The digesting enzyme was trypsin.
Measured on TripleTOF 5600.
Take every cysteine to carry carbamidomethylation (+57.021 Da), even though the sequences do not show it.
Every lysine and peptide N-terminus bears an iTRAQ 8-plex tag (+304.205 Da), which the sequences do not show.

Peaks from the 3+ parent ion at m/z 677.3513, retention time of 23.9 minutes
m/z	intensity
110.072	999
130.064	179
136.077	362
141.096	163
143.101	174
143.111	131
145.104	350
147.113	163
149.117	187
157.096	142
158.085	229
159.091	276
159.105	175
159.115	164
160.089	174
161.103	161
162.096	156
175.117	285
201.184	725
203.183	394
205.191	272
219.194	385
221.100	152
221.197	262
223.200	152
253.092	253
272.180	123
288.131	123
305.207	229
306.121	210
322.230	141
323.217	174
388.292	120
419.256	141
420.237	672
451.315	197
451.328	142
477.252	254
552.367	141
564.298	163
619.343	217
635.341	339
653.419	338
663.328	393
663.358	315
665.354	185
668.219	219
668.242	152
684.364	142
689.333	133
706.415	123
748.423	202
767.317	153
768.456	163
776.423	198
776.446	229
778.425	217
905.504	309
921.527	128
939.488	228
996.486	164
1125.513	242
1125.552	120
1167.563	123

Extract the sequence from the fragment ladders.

The 3+ precursor at m/z 677.3513 corresponds to a neutral mass of 2029.032 Da.

y series from the C-terminal end, starting value H2O + H+ (19.018):
y1 451.315: +432.297 = K(+304.21)
y2 552.367: +101.052 = T
y3 653.419: +101.052 = T
y4 768.456: +115.037 = D
y5 905.504: +137.048 = H
From the last y ion to the intact peptide (MH+): 1124.54 = a stretch that the mass alone does not identify

With a proton (1.007) as the starting point, the b ladder from the N-terminus reads:
b1 420.237: +419.230 = D with the terminal +304.21
b2 477.252: +57.015 = G
b3 663.328: +186.076 = W
b4 776.423: +113.095 = L/I
b5 939.488: +163.065 = Y
b ion 1125.552: +186.064 = a mass that would fit W, or A + D, or E + G

Result: DGWLY{186.064}HDTTK, incomplete where a mass is shown. Read L as L or I.

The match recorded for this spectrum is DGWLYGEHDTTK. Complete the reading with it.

- GE: calculated 186.064, observed 186.064
Calculated mass 2029.037 Da; observed 2029.032 Da.

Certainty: almost certain, 99%
Peaks accounted for:
110.072 → imm. H
420.237 → b1
663.328 → b3
136.077 → imm. Y
635.341 → a3
653.419 → y3
905.504 → y5
159.091 → imm. W
477.252 → b2
939.488 → b5
776.423 → b4
451.315 → y1
768.456 → y4
684.364 → y9^2
552.367 → y2
689.333 → b9^2
1125.552 → b7